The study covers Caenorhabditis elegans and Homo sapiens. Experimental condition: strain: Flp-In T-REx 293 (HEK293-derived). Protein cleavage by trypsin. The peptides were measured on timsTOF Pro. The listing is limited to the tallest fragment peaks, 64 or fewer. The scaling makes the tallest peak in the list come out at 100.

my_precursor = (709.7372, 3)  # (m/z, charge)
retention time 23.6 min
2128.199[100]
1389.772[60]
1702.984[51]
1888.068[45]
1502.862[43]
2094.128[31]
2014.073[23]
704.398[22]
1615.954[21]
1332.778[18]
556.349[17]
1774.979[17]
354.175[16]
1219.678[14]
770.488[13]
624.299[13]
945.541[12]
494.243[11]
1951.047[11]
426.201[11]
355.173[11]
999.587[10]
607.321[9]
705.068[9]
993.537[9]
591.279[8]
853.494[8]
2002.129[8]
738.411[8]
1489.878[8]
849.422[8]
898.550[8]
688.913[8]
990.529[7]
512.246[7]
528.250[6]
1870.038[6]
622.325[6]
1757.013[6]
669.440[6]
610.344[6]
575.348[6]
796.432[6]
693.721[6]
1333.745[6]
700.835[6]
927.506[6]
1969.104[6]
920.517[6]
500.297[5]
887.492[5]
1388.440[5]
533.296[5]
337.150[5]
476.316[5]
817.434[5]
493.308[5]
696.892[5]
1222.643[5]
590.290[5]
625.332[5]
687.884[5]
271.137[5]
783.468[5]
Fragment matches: 1389.772 -> y13 | 1702.984 -> y16 | 1888.068 -> y18 | 1502.862 -> y14 | 1615.954 -> y15 | 1332.778 -> y12 | 556.349 -> y5 | 354.175 -> b3 | 1219.678 -> y11 | 770.488 -> y7 | 494.243 -> b5-H2O | 999.587 -> y9 | 607.321 -> b6-H2O | 2002.129 -> y19 | 738.411 -> b7 | 898.550 -> y8 | 512.246 -> b5 | 1870.038 -> y18-H2O | 1757.013 -> y17-NH3 | 669.440 -> y6 | 610.344 -> y11++ | 500.297 -> y9++ | 337.150 -> b3-NH3 | 625.332 -> b6
First choice: [+26.0157]-VNNASLIGLGYTQTLRPGVK (low, 60%) or anything else (low, 40%)